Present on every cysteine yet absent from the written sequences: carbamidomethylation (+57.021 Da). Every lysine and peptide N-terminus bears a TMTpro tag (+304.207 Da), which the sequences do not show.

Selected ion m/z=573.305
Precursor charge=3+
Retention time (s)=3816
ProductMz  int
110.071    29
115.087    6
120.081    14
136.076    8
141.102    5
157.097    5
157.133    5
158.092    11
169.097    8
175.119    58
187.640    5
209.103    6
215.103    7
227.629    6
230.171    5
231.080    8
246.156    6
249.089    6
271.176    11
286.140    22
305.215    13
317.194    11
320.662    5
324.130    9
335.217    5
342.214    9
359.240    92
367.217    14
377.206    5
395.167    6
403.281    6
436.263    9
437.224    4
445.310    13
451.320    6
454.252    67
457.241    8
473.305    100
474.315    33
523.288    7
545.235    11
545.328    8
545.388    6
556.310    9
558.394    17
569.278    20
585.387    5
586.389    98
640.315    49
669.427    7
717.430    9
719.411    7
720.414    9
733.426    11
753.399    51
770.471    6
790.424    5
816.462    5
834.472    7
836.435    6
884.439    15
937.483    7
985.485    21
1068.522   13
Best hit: PAIM(+15.99)TMLADHAAR
Chance of being right: 99%
Other candidates: none close
Modifications: oxidation on M4
Elemental formula: C67[13C]7H125N19[15N]2O21S2
Share of listed intensity explained: 65%
Bond coverage: 11 of 12
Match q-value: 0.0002
Protein: Exportin-1 (XPO1, O14980)
Neutral mass: 1716.893 Da
Stretches of unproven order: P1-A2
Identified fragments: imm(H) (110.071), y1-NH3 (158.092), y1 (175.119), internal HA (209.103), y4^2 (227.629), internal M(+15.99)T-H2O (231.080), y2 (246.156), internal M(+15.99)T (249.089), intact tag (305.215), y3 (317.194), y6^2 (320.662), internal ADH (324.130), y7^2 (377.206), internal ADHA (395.167), y4-NH3 (437.224), a2 (445.310), y4 (454.252), b2 (473.305), a3 (558.394), y5 (569.278), b3 (586.389), y6 (640.315), b4-CH4SO (669.427), b4 (733.426), y7 (753.399), b5-CH4SO (770.471), b5-H2O (816.462), b5 (834.472), y8 (884.439), y9 (985.485), y10-CH4SO (1068.522)

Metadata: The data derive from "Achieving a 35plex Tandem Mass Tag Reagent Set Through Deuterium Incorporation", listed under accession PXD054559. Organism(s): Homo sapiens. Sample conditions: material: cells. The proteins underwent trypsin digestion. The spectra were recorded with HCD fragmentation.